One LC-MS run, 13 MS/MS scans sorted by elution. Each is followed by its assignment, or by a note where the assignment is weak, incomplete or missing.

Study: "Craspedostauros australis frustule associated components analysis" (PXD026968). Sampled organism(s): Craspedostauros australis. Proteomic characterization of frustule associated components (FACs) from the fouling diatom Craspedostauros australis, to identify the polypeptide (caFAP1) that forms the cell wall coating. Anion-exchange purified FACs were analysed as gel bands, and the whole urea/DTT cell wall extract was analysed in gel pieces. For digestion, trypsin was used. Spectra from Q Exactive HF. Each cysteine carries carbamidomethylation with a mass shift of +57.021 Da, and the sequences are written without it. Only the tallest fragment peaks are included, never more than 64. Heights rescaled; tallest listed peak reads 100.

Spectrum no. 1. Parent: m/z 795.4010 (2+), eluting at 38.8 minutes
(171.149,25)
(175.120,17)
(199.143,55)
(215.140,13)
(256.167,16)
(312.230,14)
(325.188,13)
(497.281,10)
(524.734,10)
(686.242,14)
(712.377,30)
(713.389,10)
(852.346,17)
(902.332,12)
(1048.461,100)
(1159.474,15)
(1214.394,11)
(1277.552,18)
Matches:
1) VVLTQPVCTEEGEK picked at isotope +1 (prob. 0.90)
Intensity explained: 70%; Protein: Initiation factor eIF2 gamma C-terminal domain-containing protein (CAUS1442_LOCUS14158, A0A7S0F643); Location: 153-166; Measured neutral mass: 1588.787 Da (M+1 peak)
Fragment annotation: y_7 (852.35), y_9 (1048.46), y_9 2+ (524.73), y_11 (1277.55), b_2 (199.14), b_3 (312.23), y_10-NH3 (1159.47), a_2 (171.15), int. LT (215.14), int. QPV (325.19)

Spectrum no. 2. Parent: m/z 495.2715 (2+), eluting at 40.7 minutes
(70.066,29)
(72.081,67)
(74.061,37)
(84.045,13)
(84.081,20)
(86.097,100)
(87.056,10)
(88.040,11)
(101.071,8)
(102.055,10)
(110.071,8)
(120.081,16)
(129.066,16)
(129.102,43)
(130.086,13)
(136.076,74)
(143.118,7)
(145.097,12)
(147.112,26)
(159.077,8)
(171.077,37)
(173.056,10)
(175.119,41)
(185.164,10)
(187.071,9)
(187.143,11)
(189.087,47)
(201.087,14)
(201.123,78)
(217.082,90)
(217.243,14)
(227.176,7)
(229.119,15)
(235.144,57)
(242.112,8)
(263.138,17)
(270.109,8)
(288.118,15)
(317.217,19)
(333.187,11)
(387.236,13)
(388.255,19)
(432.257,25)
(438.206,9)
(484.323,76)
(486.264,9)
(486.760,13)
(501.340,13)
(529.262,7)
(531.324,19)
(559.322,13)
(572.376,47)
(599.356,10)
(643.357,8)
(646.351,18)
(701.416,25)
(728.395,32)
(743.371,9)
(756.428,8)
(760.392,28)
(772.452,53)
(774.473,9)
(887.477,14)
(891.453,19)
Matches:
1) TDAEALAGLK picked at isotope +1 (prob. 0.99)
Intensity explained: 40%; Protein: Uncharacterized protein (CAUS1442_LOCUS6981, A0A7R9WTA9); Location: 67-76; Measured neutral mass: 988.528 Da (M+1 peak)
Fragment annotation: y_1 (147.11), y_3 (317.22), y_4 (388.26), y_5 (501.34), y_6 (572.38), y_7 (701.42), y_8 (772.45), y_9 (887.48), b_2 (217.08), b_3 (288.12), y_1-H2O (129.10), y_1-NH3 (130.09), b_3-H2O (270.11), a_1 (74.06), a_2 (189.09), Imm-E-H2O (84.05), Imm-K-NH3 (84.08), Imm-L/I (86.10), Imm-D (88.04), Imm-E (102.06)

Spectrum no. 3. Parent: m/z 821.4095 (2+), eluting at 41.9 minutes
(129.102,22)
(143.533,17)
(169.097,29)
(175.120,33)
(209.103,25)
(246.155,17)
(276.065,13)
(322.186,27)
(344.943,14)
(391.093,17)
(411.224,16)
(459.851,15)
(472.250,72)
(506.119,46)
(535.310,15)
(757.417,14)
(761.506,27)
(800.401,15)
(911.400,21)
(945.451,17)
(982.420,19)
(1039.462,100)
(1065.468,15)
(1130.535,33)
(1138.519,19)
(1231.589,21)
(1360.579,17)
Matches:
1) PALETNASSIADPEAR (prob. 0.90)
Intensity explained: 34%; Protein: ABC transporter domain-containing protein (CAUS1442_LOCUS6980, A0A7R9WTB6); Location: 195-210; Measured neutral mass: 1640.804 Da
Fragment annotation: y_1 (175.12), y_2 (246.16), y_4 (472.25), y_9 (945.45), y_11 (1130.54), y_12 (1231.59), b_2 (169.10), b_4 (411.22)

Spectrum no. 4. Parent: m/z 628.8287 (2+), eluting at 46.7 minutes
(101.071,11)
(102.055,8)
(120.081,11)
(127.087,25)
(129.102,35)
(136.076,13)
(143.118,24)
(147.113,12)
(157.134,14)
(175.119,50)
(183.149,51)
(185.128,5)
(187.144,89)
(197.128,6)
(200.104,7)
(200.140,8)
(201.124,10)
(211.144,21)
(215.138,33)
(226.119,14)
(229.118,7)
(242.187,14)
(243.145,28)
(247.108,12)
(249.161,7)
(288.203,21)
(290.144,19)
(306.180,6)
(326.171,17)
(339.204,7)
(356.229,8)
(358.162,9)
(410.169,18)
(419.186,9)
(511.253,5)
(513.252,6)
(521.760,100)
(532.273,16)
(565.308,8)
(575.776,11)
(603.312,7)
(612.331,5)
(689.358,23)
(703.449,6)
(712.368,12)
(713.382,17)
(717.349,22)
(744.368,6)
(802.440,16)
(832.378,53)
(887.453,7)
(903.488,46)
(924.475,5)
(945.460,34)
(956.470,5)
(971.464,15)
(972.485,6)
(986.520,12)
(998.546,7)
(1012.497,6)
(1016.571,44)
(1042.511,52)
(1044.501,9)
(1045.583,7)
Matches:
1) TLPLDNALEDR (prob. 0.99)
Intensity explained: 54%; Protein: VWFD domain-containing protein (CAUS1442_LOCUS2812, A0A7R9WQ56); Location: 620-630; Measured neutral mass: 1255.643 Da
Fragment annotation: y_1 (175.12), y_2 (290.14), y_3 (419.19), y_4 (532.27), y_5 (603.31), y_6 (717.35), y_7 (832.38), y_8 (945.46), y_9 (1042.51), y_9 2+ (521.76), b_2 (215.14), y_9-NH3 2+ (513.25), b_2-H2O (197.13), a_2 (187.14), int. AL-CO (157.13), int. LP-CO (183.15), int. AL (185.13), int. LD-CO (201.12), int. LP (211.14), int. LD (229.12), int. PLD (326.17), int. LED (358.16), int. PLDNA (511.25), Imm-E (102.06)

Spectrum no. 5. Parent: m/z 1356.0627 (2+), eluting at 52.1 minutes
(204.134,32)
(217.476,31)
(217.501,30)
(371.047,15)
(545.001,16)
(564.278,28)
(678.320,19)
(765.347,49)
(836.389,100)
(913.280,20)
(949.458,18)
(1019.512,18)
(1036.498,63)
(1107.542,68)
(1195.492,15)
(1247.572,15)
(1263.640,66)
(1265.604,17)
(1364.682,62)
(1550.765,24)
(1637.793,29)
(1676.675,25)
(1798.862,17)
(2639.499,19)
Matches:
1) TCCTGDM(ox)ACSWTGVASIASNSCIGK picked at isotope +1 (prob. 0.99)
Intensity explained: 70%; Protein: Uncharacterized protein (CAUS1442_LOCUS7953, A0A7R9ZMJ2); Location: 149-173; Measured neutral mass: 2710.111 Da (M+1 peak)
Fragment annotation: y_2 (204.13), y_5 (564.28), y_6 (678.32), y_7 (765.35), y_8 (836.39), y_10 (1036.50), y_11 (1107.54), y_13 (1263.64), y_14 (1364.68), y_15 (1550.77), y_16 (1637.79), b_8 (913.28)

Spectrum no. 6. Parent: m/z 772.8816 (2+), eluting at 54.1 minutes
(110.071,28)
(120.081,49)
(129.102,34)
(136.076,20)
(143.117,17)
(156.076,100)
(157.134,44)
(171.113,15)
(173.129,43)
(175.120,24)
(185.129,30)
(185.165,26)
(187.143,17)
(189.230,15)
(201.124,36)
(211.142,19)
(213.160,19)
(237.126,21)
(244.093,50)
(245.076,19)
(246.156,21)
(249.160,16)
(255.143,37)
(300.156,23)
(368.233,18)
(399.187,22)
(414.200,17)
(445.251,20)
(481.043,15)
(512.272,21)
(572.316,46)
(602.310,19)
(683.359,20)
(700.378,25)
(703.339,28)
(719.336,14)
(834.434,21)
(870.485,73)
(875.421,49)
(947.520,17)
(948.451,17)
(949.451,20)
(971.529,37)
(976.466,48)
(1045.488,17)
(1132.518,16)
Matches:
1) LADNCTGLQGFLVH (prob. 0.99)
Intensity explained: 48%; Protein: Tubulin alpha chain (CAUS1442_LOCUS9479, A0A6T6GA52); Location: 45-58; Measured neutral mass: 1543.749 Da
Fragment annotation: y_1 (156.08), y_2 (255.14), y_3 (368.23), y_5 (572.32), y_6 (700.38), y_8 (870.49), y_9 (971.53), b_2 (185.13), b_3 (300.16), b_4 (414.20), y_6-NH3 (683.36), a_2 (157.13), int. GL-CO (143.12), int. GL (171.11), int. LV-CO (185.17), int. LV (213.16), Imm-H (110.07), Imm-F (120.08)

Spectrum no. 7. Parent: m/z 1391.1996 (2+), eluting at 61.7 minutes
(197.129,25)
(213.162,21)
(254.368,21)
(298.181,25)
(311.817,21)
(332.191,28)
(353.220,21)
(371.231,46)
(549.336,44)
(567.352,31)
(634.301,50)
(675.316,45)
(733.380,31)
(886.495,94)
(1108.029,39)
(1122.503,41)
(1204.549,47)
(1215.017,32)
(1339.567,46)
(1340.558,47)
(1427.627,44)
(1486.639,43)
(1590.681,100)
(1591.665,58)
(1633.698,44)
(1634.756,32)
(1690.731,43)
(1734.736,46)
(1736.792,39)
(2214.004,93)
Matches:
1) LGVTPVPSLNLVYTDEEGYVTADEAK picked at isotope +1 (prob. 0.50)
2) LGVTPVPSLN(deam)LVYTDEEGYVTADEAK (prob. 0.10)
The extra dalton could be deamidation or an isotope peak.
Measured neutral mass: 2780.385 Da (M+1 peak)
Fragment annotation for the leading candidate: y_6 (634.30), y_7 (733.38), y_13 (1427.63), y_14 (1590.68), y_20 (2214.00), b_4 (371.23), b_6 (567.35), b_4-H2O (353.22), b_6-H2O (549.34)

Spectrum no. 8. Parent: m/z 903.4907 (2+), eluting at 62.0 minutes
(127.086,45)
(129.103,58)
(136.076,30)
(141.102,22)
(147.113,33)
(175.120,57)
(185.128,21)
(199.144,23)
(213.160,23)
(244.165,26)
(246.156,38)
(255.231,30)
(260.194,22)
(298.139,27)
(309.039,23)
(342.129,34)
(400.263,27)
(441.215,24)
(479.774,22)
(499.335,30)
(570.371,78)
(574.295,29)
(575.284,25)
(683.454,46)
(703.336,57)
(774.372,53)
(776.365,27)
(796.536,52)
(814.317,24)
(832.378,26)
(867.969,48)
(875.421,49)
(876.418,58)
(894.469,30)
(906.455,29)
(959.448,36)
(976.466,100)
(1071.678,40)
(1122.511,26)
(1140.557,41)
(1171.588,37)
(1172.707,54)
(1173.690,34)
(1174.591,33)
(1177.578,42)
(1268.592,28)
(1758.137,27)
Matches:
1) APEDGYTFQLIAVRPK picked at isotope +1 (prob. 0.99)
Intensity explained: 35%; Protein: Glucose-methanol-choline oxidoreductase C-terminal domain-containing protein (CAUS1442_LOCUS11655, A0A7R9WYE6); Location: 75-90; Measured neutral mass: 1804.967 Da (M+1 peak)
Fragment annotation: y_1 (147.11), y_2 (244.17), y_3 (400.26), y_4 (499.34), y_5 (570.37), y_6 (683.45), y_7 (796.54), y_9 (1071.68), y_10 (1172.71), b_3 (298.14), b_10 (1122.51), y_1-H2O (129.10), a_2 (141.10), prec-NH3 2+ (894.47), int. PED (342.13), Imm-Y (136.08)

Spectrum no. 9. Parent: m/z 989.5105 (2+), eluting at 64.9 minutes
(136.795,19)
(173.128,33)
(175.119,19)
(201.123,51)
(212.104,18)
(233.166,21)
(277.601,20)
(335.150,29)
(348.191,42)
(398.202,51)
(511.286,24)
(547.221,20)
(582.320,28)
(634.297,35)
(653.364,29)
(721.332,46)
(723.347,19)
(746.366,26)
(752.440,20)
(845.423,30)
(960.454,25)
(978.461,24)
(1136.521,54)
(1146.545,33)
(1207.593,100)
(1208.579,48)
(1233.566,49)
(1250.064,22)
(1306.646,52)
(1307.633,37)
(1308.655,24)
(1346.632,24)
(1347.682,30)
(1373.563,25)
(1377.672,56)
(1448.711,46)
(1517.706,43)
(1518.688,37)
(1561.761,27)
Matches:
1) SVSAALAAVANSTISGLECR picked at isotope +1 (prob. 0.90)
Intensity explained: 50%; Protein: DUF7467 domain-containing protein (CAUS1442_LOCUS3012, A0A7R9WPN3); Location: 219-238; Measured neutral mass: 1977.006 Da (M+1 peak)
Fragment annotation: y_1 (175.12), y_2 (335.15), y_5 (634.30), y_6 (721.33), y_10 (1136.52), y_11 (1207.59), y_12 (1306.65), y_13 (1377.67), y_14 (1448.71), b_5-H2O (398.20), b_6-H2O (511.29), b_7-H2O (582.32), b_8-H2O (653.36), b_9-H2O (752.44), int. IS-CO (173.13), int. IS (201.12)

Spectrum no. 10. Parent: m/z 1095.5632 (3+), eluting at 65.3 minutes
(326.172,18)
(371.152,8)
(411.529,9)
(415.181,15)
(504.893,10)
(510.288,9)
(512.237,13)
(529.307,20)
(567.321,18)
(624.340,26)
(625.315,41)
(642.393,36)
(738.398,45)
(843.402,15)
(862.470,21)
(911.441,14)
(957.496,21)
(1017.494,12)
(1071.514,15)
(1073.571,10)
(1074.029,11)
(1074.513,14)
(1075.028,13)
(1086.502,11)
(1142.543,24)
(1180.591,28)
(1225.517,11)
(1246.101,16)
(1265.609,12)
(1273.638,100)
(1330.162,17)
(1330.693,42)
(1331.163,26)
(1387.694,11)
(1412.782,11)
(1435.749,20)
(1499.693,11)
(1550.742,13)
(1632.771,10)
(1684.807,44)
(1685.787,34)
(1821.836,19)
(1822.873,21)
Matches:
1) ALDDPLIGEGGIVLVHPTCGPTQADDIPGTVR picked at isotope +1 (prob. 0.90)
Intensity explained: 48%; Protein: sulfate adenylyltransferase (CAUS1442_LOCUS14755, A0A7S0F6Q0); Location: 148-179; Measured neutral mass: 3283.668 Da (M+1 peak)
Fragment annotation: y_5 (529.31), y_6 (642.39), y_16 (1684.81), y_17 (1821.84), y_17 2+ (911.44), y_19 2+ (1017.49), y_23 2+ (1180.59), y_25 2+ (1273.64), y_26 2+ (1330.16), b_4 (415.18), b_5 (512.24), b_6 (625.32), b_7 (738.40), int. DPL (326.17), int. PLIGE (510.29)

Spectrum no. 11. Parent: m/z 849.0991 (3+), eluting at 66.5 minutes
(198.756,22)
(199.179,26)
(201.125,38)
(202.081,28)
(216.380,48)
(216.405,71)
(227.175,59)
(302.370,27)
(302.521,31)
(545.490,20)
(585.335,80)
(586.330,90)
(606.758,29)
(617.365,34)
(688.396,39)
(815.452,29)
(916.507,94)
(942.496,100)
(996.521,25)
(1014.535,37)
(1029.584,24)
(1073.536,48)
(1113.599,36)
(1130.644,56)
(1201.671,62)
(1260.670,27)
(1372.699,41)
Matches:
1) VANNCANGAEATGIATIDIAVETLR picked at isotope +1 (prob. 0.85)
Intensity explained: 32%; Protein: Gfo/Idh/MocA-like oxidoreductase N-terminal domain-containing protein (CAUS1442_LOCUS9650, A0A7R9WW52); Location: 371-395; Measured neutral mass: 2544.275 Da (M+1 peak)
Fragment annotation: y_5 (617.37), y_6 (688.40), y_8 (916.51), y_9 (1029.58), y_10 (1130.64), y_11 (1201.67), y_21 2+ (1073.54), y_10-NH3 (1113.60)

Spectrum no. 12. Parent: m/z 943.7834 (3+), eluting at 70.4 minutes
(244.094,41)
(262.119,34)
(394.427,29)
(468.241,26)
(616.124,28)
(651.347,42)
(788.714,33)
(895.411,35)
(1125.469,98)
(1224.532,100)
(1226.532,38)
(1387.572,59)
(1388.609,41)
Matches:
1) FNLSPVNEALNELYVDDEDYEALR picked at isotope +1 (prob. 0.60)
Measured neutral mass: 2828.328 Da (M+1 peak)
Fragment annotation: y_5 (651.35), y_7 (895.41), y_9 (1125.47), y_10 (1224.53), b_2 (262.12), int. NE (244.09)

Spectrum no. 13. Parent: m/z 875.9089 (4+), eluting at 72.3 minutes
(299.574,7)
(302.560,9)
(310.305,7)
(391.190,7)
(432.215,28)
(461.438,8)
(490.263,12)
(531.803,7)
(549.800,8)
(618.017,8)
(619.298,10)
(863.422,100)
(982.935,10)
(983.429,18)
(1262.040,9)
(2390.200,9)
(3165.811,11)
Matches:
1) LVDKDGGNTKYDEGLDDEITGDDGIPFEVSER picked at isotope +2 (prob. 0.55)
Measured neutral mass: 3499.606 Da (M+2 peak)
Fragment annotation: y_3 (391.19), y_4 (490.26), y_5 (619.30), y_7 (863.42), y_7 2+ (432.22), b_18 2+ (982.94), b_24 2+ (1262.04), b_18 2+ isotope (983.43)